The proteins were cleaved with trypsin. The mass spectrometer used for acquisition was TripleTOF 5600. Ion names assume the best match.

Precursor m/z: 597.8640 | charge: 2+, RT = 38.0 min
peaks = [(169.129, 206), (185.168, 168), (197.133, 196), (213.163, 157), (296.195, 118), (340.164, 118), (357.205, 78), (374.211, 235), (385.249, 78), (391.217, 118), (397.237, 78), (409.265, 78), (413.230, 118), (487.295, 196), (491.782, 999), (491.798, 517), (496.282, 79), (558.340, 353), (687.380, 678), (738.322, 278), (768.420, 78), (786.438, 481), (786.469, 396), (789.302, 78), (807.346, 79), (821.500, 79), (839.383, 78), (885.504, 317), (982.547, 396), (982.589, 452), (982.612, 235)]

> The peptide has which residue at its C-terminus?
R, arginine.

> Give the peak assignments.
- y3, 374.211
- y4, 487.295
- y6, 687.380
- y7, 786.438
- y8, 885.504
- y9, 982.547
- y9²⁺, 491.782
- b8, 821.500
- y7-H2O, 768.420
- PVV internal, 296.195

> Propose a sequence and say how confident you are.
VIPVVEAIAQR (very high, 99%)

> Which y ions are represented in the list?
y3, y4, y6, y7, y8 and y9.